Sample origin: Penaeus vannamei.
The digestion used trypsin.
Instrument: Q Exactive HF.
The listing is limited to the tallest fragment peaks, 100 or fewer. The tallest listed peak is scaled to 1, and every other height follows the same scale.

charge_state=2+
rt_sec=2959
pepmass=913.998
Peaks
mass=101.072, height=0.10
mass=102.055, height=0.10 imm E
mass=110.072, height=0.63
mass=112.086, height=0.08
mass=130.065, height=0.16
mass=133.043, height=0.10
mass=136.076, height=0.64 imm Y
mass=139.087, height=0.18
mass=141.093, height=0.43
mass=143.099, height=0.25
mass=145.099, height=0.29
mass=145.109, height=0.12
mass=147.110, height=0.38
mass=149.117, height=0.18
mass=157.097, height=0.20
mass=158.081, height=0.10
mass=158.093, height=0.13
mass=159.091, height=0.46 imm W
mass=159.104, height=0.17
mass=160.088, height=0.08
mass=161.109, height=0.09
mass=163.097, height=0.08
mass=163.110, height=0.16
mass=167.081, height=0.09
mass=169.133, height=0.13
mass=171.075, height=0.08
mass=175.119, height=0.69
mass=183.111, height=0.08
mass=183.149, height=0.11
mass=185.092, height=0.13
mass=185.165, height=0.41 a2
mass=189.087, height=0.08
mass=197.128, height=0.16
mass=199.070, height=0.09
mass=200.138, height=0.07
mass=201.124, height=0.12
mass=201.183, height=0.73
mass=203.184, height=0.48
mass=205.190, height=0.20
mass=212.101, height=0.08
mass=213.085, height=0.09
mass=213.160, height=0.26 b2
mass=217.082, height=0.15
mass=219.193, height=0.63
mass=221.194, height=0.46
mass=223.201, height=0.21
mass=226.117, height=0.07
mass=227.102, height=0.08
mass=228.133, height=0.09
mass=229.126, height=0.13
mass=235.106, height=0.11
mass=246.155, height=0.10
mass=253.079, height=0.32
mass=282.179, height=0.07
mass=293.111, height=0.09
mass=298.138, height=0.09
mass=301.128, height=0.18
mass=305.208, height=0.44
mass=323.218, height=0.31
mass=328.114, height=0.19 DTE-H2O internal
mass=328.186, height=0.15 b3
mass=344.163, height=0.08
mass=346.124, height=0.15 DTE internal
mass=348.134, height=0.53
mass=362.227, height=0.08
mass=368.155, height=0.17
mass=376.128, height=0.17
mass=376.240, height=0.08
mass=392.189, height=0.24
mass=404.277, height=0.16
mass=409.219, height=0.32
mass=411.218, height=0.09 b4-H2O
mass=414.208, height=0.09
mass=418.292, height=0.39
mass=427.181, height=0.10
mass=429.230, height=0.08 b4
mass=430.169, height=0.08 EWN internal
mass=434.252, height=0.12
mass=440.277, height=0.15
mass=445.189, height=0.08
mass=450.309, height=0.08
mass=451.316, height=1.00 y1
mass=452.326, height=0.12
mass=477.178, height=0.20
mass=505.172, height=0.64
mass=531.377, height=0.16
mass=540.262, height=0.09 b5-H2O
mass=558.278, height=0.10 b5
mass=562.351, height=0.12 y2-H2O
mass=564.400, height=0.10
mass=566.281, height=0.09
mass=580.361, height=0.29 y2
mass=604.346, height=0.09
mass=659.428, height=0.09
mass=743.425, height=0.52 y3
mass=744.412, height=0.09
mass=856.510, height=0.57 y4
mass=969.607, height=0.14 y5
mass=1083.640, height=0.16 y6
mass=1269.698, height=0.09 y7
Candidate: IVDTEWNILYEK[+304.2054]
ID confidence: confident
Modified residues: an iTRAQ 8-plex tag on K12
Monoisotopic mass: 1825.9769 Da
Matched intensity: 27%
Bond coverage: 10 of 11
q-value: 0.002
Source protein: T-complex protein 1 subunit eta (C7M84_008761, A0A3R7QAG0)
Taxon: Penaeus vannamei
Stretches of unproven order: I1-V2